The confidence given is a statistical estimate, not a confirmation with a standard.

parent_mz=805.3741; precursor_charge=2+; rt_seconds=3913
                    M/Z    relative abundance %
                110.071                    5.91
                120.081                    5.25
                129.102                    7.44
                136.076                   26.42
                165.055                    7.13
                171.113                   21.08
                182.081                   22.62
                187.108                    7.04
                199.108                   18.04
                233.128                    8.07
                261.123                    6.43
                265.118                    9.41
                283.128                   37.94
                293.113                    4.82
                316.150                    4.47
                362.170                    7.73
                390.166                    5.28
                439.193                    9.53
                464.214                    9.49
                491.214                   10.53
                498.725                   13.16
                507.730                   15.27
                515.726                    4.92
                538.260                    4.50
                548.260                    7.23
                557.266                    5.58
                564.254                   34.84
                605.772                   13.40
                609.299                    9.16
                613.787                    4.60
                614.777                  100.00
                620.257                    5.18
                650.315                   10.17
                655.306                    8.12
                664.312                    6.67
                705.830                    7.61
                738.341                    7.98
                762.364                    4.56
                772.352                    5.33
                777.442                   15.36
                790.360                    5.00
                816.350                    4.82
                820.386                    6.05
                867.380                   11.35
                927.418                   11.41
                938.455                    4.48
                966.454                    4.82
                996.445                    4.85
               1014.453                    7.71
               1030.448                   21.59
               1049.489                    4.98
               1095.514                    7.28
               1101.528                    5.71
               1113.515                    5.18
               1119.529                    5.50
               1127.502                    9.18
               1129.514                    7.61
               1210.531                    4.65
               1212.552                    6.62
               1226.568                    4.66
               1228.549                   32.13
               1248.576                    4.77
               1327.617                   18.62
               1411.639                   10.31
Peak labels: 182.081 y1 +Y, 283.128 y2 +T, 820.386 y7, 1119.529 y10 +EGL, 1248.576 y11 +E, 1411.639 y12 +Y, 199.108 b2 +TP, 362.170 b3 +Y, 491.214 b4 +E, 620.257 b5 +E, 790.360 b7 +GL, 927.418 b8 +H, 464.214 b8++, 1014.453 b9 +S, 507.730 b9++, 1113.515 b10 +V, 557.266 b10++, 1228.549 b11 +D, 614.777 b11++, 1327.617 b12 +V, 664.312 b12++, 265.118 y2-H2O, 1101.528 y10-H2O, 772.352 b7-H2O, 996.445 b9-H2O, 498.725 b9-H2O++, 1095.514 b10-H2O, 548.260 b10-H2O++, 1210.531 b11-H2O, 605.772 b11-H2O++, 655.306 b12-H2O++, 705.830 b13-H2O++, 171.113 a2, 762.364 a7, 187.108 internal SV, 233.128 internal PY-CO, 261.123 internal PY, 293.113 internal YE, 316.150 internal DVT, 390.166 internal PYE, 439.193 internal HSVD, 110.071 imm. H, 136.076 imm. Y
Interpretation: TPYEEGLHSVDVTY
Assignment confidence: 99%
PTMs: none
Chemical formula: C72H104N16O26
Monoisotopic mass: 1608.7308 Da
Precursor error: +1.8 ppm
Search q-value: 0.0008
From protein: Filamin-A (FLNA, P21333)
Residues: 1322-1335
Organism: Homo sapiens
Measured neutral mass: 1608.734 Da

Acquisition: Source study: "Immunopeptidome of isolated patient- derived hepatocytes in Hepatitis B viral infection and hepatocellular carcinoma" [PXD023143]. The origin of the sample is Homo sapiens. Sample conditions: extract: HLA-I bound peptides (immunoprecipitation). No protease step here; the peptides were measured undigested. Peptides were fragmented with HCD and the spectra were recorded on Orbitrap Fusion Lumos.